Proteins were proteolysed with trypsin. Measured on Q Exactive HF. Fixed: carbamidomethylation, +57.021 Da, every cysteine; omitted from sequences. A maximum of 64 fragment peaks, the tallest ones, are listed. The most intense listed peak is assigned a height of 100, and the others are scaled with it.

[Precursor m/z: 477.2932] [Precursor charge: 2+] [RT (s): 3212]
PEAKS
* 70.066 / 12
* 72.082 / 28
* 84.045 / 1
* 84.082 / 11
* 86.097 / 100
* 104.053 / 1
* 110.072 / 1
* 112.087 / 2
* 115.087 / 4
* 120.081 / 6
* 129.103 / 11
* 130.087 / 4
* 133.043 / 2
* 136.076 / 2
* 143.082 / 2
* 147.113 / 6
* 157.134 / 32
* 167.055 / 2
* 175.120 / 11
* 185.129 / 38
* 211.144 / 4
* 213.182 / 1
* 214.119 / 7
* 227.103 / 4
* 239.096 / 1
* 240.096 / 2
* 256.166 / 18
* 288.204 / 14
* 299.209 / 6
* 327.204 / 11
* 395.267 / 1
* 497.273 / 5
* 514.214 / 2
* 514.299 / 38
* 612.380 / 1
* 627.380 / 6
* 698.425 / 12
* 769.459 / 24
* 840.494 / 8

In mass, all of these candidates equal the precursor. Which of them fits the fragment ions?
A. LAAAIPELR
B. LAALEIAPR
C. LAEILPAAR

Answer: A, LAAAIPELR. b and y ions matched to peaks: 10 for A, 6 for B and 4 for C.

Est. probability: 99%
Peak identities:
70.066,P immonium
84.045,E-18 immonium
86.097,L/I immonium
112.087,R-17 immonium
115.087,AA-28 internal
143.082,AA internal
157.134,a2
175.120,y1
185.129,b2
211.144,IP internal
214.119,AAA internal
227.103,PE internal
256.166,b3
288.204,y2
299.209,a4
327.204,b4
497.273,y4-17
514.299,y4
627.380,y5
698.425,y6
769.459,y7
840.494,y8